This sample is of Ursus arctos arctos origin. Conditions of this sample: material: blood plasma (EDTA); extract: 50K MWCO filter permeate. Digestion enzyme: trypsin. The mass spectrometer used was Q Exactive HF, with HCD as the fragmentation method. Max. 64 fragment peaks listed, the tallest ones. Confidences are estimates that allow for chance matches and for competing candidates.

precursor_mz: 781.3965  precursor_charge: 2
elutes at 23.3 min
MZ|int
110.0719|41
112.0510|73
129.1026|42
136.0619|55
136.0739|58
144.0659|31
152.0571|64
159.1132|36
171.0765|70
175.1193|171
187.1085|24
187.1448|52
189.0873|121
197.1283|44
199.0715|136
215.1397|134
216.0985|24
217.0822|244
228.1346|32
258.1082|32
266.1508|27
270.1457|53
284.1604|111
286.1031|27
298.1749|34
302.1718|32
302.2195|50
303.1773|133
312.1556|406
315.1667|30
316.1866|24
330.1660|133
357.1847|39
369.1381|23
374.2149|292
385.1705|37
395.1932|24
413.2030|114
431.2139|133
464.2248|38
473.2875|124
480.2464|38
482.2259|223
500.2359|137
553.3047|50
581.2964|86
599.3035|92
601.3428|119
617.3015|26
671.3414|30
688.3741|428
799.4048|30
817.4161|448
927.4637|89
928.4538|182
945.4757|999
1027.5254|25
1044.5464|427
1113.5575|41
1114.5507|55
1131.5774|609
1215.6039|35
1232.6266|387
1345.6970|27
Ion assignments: 175.12 y(1) +R | 303.18 y(2) +Q | 374.21 y(3) +A | 473.29 y(4) +V | 601.34 y(5) +Q | 688.37 y(6) +S | 817.42 y(7) +E | 945.48 y(8) +Q | 1044.55 y(9) +V | 1131.58 y(10) +S | 1232.63 y(11) +T | 1345.70 y(12) +L | 217.08 b(2) +DT | 330.17 b(3) +L | 431.21 b(4) +T | 357.18 y(3)-NH3 | 671.34 y(6)-NH3 | 799.40 y(7)-H2O | 927.46 y(8)-H2O | 928.45 y(8)-NH3 | 1027.53 y(9)-NH3 | 1113.56 y(10)-H2O | 1114.55 y(10)-NH3 | 1215.60 y(11)-NH3 | 199.07 b(2)-H2O | 312.16 b(3)-H2O | 413.20 b(4)-H2O | 500.24 b(5)-H2O | 599.30 b(6)-H2O | 189.09 a(2) | 302.17 a(3) | 159.11 int(SV-CO) | 187.11 int(SV) | 187.14 int(TL-CO) | 197.13 int(TL-H2O) | 215.14 int(TL) | 216.10 int(SQ) | 228.13 int(VQ) | 258.11 int(QE) | 298.17 int(TLT-H2O) | 315.17 int(SVQ) | 316.19 int(TLT)
Assignment: DTLTSVQESQVAQR, probability 99%
Modified residues: none | Formula: C63H108N20O26 | Precursor error: +2.6 ppm | Bonds covered: 12 of 13 | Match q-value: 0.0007 | Source protein: Apolipoprotein C-III (APOC3, A0A452S109) | Order taken from the database: D1-T2